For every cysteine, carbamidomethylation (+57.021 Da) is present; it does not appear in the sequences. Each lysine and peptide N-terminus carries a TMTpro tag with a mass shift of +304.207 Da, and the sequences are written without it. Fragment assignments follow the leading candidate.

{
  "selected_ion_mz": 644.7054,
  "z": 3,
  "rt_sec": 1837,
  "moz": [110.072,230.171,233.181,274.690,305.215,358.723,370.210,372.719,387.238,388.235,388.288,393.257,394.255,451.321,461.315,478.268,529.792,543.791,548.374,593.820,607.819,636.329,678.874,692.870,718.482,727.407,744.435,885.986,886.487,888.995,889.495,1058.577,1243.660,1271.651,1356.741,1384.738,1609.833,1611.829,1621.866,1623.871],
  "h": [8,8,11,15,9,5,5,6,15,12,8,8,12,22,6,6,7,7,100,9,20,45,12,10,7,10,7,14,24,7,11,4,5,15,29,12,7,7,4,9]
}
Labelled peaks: y1 +K 451.321 | y2 +P 548.374 | y2^2 274.690 | y4 +GI 718.482 | b1 +R 461.315 | b4 +PGE 744.435 | b4^2 372.719 | b6^2 +PN 478.268 | b7^2 +M 543.791 | b8^2 +Q 607.819 | b9 +G 1271.651 | b9^2 636.329 | b10 +I 1384.738 | b10^2 692.870 | y10-H2O 1356.741 | y10-H2O^2 678.874 | b4-NH3 727.407 | a9 1243.660 | cleaved tag 305.215
Sequence: RPGEPNMQGIPK [firm]
Backbone bonds with an ion: 8 of 11
From protein: Integrator complex subunit 6 (INTS6, Q9UL03)

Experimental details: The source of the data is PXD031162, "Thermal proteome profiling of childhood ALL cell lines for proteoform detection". Sample organism: Homo sapiens. Recorded for this sample: material: cells; health: childhood B cell precursor acute lymphoblastic leukemia; extract: soluble protein after heat treatment; fraction: 56. The digestion used trypsin. How were the spectra acquired? On Q Exactive HF, using HCD.